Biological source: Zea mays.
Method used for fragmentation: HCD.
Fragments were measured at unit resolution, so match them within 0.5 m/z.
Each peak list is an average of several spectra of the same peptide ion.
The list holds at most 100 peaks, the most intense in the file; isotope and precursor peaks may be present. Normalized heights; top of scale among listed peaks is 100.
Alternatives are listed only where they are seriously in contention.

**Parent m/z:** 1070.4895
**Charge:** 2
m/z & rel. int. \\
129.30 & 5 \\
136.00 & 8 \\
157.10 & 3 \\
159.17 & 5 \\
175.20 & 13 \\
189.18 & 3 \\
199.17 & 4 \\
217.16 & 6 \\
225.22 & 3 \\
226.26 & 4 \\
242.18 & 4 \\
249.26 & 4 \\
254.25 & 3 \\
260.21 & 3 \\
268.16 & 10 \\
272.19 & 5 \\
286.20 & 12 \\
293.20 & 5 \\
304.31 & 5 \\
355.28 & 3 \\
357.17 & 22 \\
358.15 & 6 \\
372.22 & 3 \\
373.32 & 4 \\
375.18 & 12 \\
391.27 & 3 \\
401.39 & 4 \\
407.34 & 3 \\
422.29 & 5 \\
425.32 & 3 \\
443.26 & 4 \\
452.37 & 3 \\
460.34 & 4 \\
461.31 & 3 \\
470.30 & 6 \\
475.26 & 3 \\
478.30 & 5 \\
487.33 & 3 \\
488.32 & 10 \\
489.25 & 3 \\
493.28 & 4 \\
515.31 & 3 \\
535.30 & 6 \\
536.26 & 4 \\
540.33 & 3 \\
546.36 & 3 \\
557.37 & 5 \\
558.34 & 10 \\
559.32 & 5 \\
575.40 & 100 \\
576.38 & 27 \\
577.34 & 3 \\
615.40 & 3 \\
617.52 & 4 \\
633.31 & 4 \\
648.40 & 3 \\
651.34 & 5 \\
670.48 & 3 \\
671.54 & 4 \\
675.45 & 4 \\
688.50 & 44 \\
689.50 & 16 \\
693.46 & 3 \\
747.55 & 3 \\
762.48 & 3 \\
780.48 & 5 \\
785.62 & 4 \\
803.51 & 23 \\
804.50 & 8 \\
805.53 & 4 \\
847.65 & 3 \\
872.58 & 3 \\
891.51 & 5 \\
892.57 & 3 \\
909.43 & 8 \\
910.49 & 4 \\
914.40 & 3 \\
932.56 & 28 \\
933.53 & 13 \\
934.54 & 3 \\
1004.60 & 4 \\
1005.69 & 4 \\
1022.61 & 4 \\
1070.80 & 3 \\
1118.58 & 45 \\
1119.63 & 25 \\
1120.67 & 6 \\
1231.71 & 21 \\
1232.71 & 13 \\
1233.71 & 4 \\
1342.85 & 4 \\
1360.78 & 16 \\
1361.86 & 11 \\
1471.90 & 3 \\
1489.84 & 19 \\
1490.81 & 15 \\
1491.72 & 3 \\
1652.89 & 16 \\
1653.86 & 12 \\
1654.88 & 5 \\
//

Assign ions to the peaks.
159.17  immonium W
175.20  y1
189.18  a2
199.17  b2-H2O
217.16  b2
286.20  b3-H2O
357.17  b4-H2O
358.15  b4-H2O isotope
373.32  y3-H2O
375.18  b4
391.27  y3
470.30  b5-H2O
478.30  y4
488.32  b5
489.25  b5 isotope
557.37  y5-H2O
558.34  y5-NH3
559.32  y5-NH3 isotope
575.40  y5
576.38  y5 isotope
633.31  b6-H2O
651.34  b6
670.48  y6-H2O
671.54  y6-NH3
688.50  y6
689.50  y6 isotope
762.48  b7-H2O
780.48  b7
803.51  y7
804.50  y7 isotope
891.51  b8-H2O
892.57  b8-H2O isotope
909.43  b8
910.49  b8 isotope
932.56  y8
933.53  y8 isotope
1004.60  b9-H2O
1022.61  b9
1118.58  y9
1119.63  y9 isotope
1231.71  y10
1232.71  y10 isotope
1360.78  y11
1361.86  y11 isotope
1489.84  y12
1490.81  y12 isotope
1652.89  y13
1653.86  y13 isotope

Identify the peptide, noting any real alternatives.
DTSALYEELWEDIPSSER
Estimated probability: 99%